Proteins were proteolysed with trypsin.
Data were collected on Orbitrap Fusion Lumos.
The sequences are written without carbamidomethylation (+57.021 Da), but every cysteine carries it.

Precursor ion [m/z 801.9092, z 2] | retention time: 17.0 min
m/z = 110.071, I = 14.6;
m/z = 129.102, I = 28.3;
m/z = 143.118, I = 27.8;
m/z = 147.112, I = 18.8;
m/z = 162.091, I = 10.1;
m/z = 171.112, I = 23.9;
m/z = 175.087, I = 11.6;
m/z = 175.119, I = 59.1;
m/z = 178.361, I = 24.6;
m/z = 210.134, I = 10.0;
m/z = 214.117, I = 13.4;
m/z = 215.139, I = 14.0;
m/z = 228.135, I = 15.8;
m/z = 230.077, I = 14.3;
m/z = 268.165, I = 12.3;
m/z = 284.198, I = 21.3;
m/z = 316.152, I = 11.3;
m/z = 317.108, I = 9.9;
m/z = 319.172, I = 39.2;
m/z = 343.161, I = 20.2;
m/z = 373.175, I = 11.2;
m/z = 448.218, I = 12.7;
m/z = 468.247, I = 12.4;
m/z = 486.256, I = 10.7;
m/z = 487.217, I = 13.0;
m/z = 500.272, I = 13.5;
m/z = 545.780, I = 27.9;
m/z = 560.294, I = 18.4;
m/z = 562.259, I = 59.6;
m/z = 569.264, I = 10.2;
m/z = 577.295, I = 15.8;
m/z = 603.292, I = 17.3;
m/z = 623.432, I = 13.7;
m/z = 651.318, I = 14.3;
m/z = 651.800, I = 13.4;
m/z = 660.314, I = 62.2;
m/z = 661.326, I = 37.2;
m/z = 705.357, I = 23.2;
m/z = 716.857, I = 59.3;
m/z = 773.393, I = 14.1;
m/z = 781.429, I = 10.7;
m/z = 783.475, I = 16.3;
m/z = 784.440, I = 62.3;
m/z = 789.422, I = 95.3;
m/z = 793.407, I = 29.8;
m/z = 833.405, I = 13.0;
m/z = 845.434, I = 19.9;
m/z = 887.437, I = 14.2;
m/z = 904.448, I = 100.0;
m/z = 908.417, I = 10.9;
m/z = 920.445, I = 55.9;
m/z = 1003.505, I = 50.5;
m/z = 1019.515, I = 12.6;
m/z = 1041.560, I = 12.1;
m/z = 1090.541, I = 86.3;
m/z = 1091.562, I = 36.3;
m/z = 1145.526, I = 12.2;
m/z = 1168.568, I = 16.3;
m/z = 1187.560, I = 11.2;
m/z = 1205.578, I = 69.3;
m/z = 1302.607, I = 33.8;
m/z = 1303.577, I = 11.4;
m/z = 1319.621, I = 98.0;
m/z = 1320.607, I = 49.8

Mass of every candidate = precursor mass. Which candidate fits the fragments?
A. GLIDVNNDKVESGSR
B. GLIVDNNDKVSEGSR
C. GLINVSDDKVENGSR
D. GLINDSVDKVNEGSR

The peptide is GLINDSVDKVNEGSR (D). Matched b and y fragment ions: 8 for A, 9 for B, 15 for C and 18 for D.

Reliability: almost certain, 99%
Explained peaks:
143.118 → a2
171.112 → b2
175.119 → y1
214.117 → internal VN
228.135 → internal IN
230.077 → internal ND
284.198 → b3
317.108 → internal NDS
319.172 → y3
343.161 → internal IND
448.218 → y4
545.780 → y10^2
562.259 → y5
603.292 → y11^2
651.800 → y12-17^2
660.314 → y12^2
661.326 → y6
716.857 → y13^2
773.393 → y14^2
789.422 → y7
904.448 → y8
1041.560 → b10
1090.541 → y10
1187.560 → y11-18
1205.578 → y11
1319.621 → y12